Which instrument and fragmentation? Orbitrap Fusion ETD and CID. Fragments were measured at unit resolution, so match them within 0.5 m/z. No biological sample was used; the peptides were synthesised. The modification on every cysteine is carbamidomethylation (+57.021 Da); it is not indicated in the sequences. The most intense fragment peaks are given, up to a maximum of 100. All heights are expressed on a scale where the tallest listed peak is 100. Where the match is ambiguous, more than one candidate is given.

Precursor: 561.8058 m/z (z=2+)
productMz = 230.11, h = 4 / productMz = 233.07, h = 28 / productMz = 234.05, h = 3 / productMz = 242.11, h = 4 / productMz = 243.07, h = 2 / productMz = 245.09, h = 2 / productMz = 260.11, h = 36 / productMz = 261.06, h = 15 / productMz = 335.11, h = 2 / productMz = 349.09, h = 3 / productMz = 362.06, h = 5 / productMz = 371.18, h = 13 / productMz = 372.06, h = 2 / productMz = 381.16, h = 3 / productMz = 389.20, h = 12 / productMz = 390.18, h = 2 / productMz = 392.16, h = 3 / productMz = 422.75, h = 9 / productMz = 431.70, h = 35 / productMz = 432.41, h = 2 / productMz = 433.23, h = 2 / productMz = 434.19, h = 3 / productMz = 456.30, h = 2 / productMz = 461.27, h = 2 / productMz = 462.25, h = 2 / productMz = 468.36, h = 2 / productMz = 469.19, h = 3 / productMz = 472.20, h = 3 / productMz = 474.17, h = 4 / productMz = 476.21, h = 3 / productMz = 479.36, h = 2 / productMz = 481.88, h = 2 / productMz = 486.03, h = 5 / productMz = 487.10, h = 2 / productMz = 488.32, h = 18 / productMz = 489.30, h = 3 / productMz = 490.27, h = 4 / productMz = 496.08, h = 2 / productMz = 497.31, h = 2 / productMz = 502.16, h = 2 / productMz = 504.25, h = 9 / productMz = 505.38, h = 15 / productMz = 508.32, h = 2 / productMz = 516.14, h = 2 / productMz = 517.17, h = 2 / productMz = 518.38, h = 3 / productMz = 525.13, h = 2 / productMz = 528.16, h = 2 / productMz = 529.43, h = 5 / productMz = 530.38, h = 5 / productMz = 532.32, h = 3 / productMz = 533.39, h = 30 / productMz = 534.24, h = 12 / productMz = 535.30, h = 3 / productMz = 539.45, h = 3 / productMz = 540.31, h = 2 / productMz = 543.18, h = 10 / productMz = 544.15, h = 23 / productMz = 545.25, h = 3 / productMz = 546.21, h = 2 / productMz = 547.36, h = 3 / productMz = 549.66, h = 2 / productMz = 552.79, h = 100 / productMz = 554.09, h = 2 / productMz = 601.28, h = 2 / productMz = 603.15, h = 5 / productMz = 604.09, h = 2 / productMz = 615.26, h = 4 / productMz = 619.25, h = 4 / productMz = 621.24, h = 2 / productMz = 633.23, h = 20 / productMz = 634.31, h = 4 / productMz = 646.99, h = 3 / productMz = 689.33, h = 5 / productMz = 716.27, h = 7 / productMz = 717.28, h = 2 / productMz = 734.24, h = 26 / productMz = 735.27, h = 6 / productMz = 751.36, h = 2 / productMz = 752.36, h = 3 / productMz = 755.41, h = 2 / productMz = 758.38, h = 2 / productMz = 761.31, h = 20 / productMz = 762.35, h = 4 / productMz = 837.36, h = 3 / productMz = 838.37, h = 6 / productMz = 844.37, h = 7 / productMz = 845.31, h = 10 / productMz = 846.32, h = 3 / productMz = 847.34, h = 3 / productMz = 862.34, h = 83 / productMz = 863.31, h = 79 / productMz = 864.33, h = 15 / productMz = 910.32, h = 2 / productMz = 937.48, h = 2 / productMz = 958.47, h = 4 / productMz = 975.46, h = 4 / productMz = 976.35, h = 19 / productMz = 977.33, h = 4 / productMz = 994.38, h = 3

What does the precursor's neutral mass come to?
1121.597 Da, found by subtracting 1.00728 from the m/z and multiplying the difference by 2.

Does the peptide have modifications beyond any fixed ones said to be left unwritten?
None.

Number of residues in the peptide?
It has 9 residues.

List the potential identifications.
#1 FLTKEDELK: 0.99

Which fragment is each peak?
a2 233.07, y2-18 242.11, y2 260.11, b2 261.06, b3 362.06, y3-18 371.18, y3 389.20, y3 isotope 390.18, y7-18^2+ 422.75, y7^2+ 431.70, b4-18 472.20, y8^2+ 488.32, b4 490.27, y4 504.25, precursor-18^2+ 552.79, b5-18 601.28, y5-18 615.26, b5 619.25, y5 633.23, y5 isotope 634.31, b6-18 716.27, b6 734.24, b6 isotope 735.27, y6 761.31, y6 isotope 762.35, y7-18 844.37, b7-18 or y7-17 845.31, y7 862.34, y8 975.46, b8 976.35, b8 isotope 977.33